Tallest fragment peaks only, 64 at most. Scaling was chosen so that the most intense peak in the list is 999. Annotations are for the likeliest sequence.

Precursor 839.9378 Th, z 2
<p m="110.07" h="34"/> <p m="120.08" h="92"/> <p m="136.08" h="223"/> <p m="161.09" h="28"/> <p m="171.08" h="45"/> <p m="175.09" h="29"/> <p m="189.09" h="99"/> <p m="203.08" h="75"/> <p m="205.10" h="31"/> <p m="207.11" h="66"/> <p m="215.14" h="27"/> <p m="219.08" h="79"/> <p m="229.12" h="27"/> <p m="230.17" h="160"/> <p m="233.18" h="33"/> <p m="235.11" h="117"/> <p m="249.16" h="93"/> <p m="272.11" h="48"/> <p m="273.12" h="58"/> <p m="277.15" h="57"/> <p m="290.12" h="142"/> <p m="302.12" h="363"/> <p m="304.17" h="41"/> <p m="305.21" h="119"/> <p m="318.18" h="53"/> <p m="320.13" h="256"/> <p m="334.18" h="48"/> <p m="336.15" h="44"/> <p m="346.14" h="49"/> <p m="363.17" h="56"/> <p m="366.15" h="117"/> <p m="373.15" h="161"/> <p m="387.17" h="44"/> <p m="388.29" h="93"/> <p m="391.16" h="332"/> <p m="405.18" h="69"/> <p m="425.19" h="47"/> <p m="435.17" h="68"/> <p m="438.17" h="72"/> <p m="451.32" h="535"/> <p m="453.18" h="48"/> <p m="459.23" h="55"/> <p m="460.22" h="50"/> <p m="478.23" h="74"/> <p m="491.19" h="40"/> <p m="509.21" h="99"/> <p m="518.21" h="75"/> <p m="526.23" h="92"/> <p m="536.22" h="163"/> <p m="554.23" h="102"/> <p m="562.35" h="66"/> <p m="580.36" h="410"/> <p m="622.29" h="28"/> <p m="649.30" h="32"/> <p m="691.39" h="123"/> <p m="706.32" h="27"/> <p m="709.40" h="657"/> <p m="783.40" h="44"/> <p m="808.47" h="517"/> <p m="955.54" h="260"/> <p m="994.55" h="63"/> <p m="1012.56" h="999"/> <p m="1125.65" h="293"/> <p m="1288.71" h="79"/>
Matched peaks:
120.08  imm. F
136.08  imm. Y
161.09  a2
171.08  b2-H2O
175.09  int MA-CO
189.09  b2
203.08  int MA
205.10  int GF
207.11  int AY-CO
219.08  int SM
229.12  int VE
235.11  int AY
249.16  int YI-CO
272.11  int SMA-H2O
277.15  int YI
290.12  int SMA
302.12  b3-H2O
304.17  int GFV
305.21  tag ion
318.18  int IGF
320.13  b3
334.18  int YIG
363.17  a4
366.15  int MAY
373.15  b4-H2O
391.16  b4
451.32  y1
453.18  int SMAY
526.23  a5
536.22  b5-H2O
554.23  b5
562.35  y2-H2O
580.36  y2
649.30  b6-H2O
691.39  y3-H2O
706.32  b7-H2O
709.40  y3
808.47  y4
955.54  y5
994.55  y6-H2O
1012.56  y6
1125.65  y7
1288.71  y8
Peptide candidates:
1. TSMAYIGFVEEK[TMTpro] 0.99
PTMs: a TMTpro tag on K12
Molecular formula: C70[13C]7H120N14[15N]2O23S
Theoretical neutral mass: 1677.8608 Da
Share of listed intensity explained: 85%
Cleavages seen: 10 of 11
Protein match: PDZ and LIM domain protein 5-like (LOC103062788, A0A9F2WB60)
Protein's organism: Python bivittatus
Order taken from the database: T1-S2

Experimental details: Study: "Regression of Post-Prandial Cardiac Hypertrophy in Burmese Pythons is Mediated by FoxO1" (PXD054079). The sample material stems from Python bivittatus. Ventricle lysed in SDS buffer, reduced/alkylated, SP3 digestion with Lys-C/trypsin, TMTpro 16-plex labelling, high-pH reversed-phase fractionation into 12 fractions, nano C18 LC on Q Exactive HF-X, HCD MS2 data-dependent top-15. Recorded for this sample: material: heart ventricle tissue; mixed: pooled feeding timepoints (TMT multiplex). Digestion: trypsin. Source instrument: Q Exactive HF-X. Multiply charged fragments may be listed at their singly charged m/z, since the data were charge-deconvoluted.